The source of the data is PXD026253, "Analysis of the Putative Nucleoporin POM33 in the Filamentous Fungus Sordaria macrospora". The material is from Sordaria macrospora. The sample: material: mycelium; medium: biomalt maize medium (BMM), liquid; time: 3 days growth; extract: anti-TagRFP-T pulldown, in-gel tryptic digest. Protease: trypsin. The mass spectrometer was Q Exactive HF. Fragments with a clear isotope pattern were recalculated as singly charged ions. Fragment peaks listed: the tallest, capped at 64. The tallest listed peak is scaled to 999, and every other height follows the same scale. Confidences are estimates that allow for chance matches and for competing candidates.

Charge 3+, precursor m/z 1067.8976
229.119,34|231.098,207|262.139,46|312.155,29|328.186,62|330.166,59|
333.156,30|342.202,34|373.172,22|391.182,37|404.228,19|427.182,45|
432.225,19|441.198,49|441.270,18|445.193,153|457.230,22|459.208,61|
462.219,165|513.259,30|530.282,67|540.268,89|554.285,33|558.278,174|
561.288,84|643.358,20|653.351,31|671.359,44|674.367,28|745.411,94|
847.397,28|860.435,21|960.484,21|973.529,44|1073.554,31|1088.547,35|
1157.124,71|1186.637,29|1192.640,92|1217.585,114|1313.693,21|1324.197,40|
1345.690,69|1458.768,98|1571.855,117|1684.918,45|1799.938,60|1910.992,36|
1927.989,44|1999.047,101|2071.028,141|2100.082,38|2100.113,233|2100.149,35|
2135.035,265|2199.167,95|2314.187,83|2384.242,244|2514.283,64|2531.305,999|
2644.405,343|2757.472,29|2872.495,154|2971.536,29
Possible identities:
#1 TEVDLIFANVTAQDILLKEDLDALVAEDK 0.99
PTMs: none | Theoretical neutral mass: 3200.6704 Da | Matched intensity: 84% | Bonds covered: 26 of 28 | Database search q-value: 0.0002 | Source protein: NADH-cytochrome b5 reductase (SMACR_08879, A0A8S9A0G8) | Residues the ladder does not order: T1-E2, D28-K29
Annotated peaks: y23 (2531.305); y24 (2644.405); y22 (2384.242); y19 (2100.113); b2 (231.098); b5 (558.278); y4 (462.219); y26 (2872.495); b4 (445.193); y14 (1571.855); y11 (1217.585); y18 (1999.047); y13 (1458.768); y20 (2199.167); y7 (745.411); y22²⁺ (1192.640); b5-H2O (540.268); y5 (561.288); y21²⁺ (1157.124); y12 (1345.690); a5 (530.282); y23-NH3 (2514.283); internal VDL (328.186); y16 (1799.938); b3 (330.166); y2 (262.139); y15 (1684.918); b4-H2O (427.182); b6 (671.359); y9 (973.529); y17 (1927.989); y3 (391.182); y17-NH3 (1910.992); y10 (1088.547); internal EV (229.119); internal DLI (342.202); b6-H2O (653.351); internal FAN (333.156); y25 (2757.472); y27 (2971.536); b3-H2O (312.155); y6 (674.367); internal EVDL (457.230); y3-H2O (373.172); y8 (860.435); y24-H2O²⁺ (1313.693); internal FANV (432.225); internal VDLI (441.270)